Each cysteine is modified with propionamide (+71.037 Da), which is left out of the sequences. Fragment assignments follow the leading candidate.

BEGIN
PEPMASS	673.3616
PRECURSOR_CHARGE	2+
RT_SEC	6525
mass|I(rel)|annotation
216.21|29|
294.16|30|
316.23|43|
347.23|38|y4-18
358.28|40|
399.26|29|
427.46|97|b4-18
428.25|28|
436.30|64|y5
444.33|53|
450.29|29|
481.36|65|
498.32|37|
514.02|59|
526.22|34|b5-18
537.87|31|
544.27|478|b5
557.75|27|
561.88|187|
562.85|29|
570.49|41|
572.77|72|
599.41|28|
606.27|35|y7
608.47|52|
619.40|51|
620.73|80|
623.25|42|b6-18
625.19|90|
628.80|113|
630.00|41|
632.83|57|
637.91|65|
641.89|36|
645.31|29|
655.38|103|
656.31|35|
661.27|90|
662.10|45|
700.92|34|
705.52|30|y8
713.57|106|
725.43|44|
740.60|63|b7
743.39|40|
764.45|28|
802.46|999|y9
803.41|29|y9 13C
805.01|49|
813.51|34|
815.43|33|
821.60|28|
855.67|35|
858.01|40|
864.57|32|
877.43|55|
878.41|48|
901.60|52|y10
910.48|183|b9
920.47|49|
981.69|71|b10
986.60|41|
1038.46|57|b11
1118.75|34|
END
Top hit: EAPFVPVGIAGFAA (near certain)
Mods: none; Formula: C65H96N14O17; Theoretical neutral mass: 1344.7078 Da; Mass error: +0.6 ppm; Intensity explained: 48%; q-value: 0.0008; From protein: HIG1 domain family member 1A, mitochondrial (HIGD1A, Q9Y241); Position in protein: 26-39; Taxon: Homo sapiens; Peptide ends: one end was not made by the enzyme; Order not fixed by the main ion series: E1-F4, G8-I9, F12-A14

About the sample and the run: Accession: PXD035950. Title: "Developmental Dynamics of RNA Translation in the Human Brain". The material is from Homo sapiens. Sample conditions: material: neurons. The protein sample was treated with trypsin for digestion. Precursors were fragmented using CID; instrument: LTQ Orbitrap Velos. Fragment tolerance: 0.5 m/z.